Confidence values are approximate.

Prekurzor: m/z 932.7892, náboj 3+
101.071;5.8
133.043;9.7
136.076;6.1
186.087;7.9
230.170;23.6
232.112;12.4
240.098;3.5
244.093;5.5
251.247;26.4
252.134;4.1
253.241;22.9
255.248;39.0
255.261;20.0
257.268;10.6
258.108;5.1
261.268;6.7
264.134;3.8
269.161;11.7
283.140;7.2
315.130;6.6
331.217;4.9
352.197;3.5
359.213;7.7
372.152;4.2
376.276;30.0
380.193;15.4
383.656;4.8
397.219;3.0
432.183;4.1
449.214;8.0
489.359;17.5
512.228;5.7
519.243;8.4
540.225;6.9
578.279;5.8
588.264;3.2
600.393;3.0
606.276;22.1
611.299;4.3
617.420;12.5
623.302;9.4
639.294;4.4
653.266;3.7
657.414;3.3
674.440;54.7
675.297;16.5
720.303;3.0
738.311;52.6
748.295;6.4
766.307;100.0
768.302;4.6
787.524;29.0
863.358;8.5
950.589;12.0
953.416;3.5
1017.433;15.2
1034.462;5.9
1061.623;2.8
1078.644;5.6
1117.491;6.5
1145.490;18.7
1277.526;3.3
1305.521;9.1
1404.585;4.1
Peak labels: 376.276 is y1+ +K[+229.1629] | 489.359 is y2+ +L | 617.420 is y3+ +Q | 674.440 is y4+ +G | 787.524 is y5+ +I | 950.589 is y6+ +Y | 1078.644 is y7+ +Q | 359.213 is b1+ +[+229.1629]-E | 519.243 is b2+ +C[+57.0215] | 606.276 is b3+ +S | 766.307 is b4+ +C[+57.0215] | 863.358 is b5+ +P | 1017.433 is b7+ +PG | 1145.490 is b8+ +Q | 1305.521 is b9+ +C[+57.0215] | 1404.585 is b10+ +V | 600.393 is y3-NH3+ | 657.414 is y4-NH3+ | 1061.623 is y7-NH3+ | 588.264 is b3-H2O+ | 748.295 is b4-H2O+ | 331.217 is a1+ | 578.279 is a3+ | 738.311 is a4+ | 1117.491 is a8+ | 1277.526 is a9+ | 186.087 is int GQ | 240.098 is int EQ-H2O | 244.093 is int NE | 252.134 is int PPG | 258.108 is int EQ | 283.140 is int PGQ | 315.130 is int ANE | 372.152 is int NEQ | 380.193 is int PPGQ | 540.225 is int PPGQC[+57.0215] | 639.294 is int PPGQC[+57.0215]V | 101.071 is imm. Q | 133.043 is imm. C(cam) | 136.076 is imm. Y | 230.170 is intact tag
Proposed sequence: [+229.1629]-EC[+57.0215]SC[+57.0215]PPGQC[+57.0215]VANEQYIGQLK[+229.1629] [0.99]
Modifications: a TMT 6/10/11-plex tag on the N-terminus, carbamidomethylation on C2, carbamidomethylation on C4, carbamidomethylation on C9 and a TMT 6/10/11-plex tag on K20
Theoretical neutral mass: 2795.3447 Da
Precursor error: +0.4 ppm
Intensity explained: 71%
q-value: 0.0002
Stretches of unproven order: P6-G7, A11-E13

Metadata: Sample: Cyprinodon variegatus. Recorded for this sample: run type: fraction series; material: liver; sex: male; TMT mix: 5 ethinyl estradiol 100 ng/L pools and 5 solvent control (DMSO) pools; time: 7 days exposure. Cleaved with trypsin. Mass spectrometer: LTQ Orbitrap Elite.